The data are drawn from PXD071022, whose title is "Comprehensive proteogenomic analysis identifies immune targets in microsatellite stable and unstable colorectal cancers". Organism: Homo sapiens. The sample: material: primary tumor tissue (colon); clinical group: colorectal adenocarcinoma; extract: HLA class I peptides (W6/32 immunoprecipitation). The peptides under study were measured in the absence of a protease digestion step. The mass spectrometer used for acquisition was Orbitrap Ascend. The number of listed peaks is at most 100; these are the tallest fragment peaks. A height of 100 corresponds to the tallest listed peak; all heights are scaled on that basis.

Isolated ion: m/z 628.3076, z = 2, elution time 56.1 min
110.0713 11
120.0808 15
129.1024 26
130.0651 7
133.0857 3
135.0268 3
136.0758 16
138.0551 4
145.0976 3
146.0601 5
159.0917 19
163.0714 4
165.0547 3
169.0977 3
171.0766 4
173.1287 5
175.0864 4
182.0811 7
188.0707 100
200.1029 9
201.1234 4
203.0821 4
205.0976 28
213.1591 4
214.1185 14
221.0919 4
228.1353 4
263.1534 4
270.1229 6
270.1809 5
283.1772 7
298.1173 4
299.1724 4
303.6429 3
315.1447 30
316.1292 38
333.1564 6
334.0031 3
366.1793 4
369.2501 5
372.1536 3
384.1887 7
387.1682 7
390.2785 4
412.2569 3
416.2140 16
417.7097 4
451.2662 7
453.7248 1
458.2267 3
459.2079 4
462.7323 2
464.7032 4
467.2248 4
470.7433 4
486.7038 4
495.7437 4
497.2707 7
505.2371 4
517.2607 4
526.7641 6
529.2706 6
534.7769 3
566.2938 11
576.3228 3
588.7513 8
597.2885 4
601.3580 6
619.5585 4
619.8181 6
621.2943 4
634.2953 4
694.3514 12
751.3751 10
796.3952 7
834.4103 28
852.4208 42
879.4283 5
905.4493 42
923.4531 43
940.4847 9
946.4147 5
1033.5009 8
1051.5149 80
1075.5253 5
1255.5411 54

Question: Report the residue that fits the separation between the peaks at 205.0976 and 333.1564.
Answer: The gap equals 128.0588 and corresponds to glutamine (Q), which has a residue mass of 128.0586.

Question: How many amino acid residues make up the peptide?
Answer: It contains 11 residues.

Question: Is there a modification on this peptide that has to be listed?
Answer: Modifications to report: none.

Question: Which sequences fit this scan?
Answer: VTLHDQGTAQW (confident)

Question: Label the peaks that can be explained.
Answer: 110.0713 [Imm-H], 159.0917 [Imm-W], 173.1287 [a2], 200.1029 [int. AQ], 201.1234 [b2], 205.0976 [y1], 315.1447 [y2-H2O], 316.1292 [y2-NH3], 333.1564 [y2], 366.1793 [int. LHD], 387.1682 [y3-NH3], 417.7097 [b8-H2O^2+], 451.2662 [b4], 453.7248 [b9-NH3^2+], 467.2248 [int. TLHD], 505.2371 [y4], 517.2607 [b10-H2O^2+], 566.2938 [b5], 694.3514 [b6], 751.3751 [b7], 834.4103 [b8-H2O], 852.4208 [b8], 905.4493 [b9-H2O], 923.4531 [b9], 1033.5009 [b10-H2O], 1051.5149 [b10]

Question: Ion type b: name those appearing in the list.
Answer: b2, b4, b5, b6, b7, b8, b9 and b10.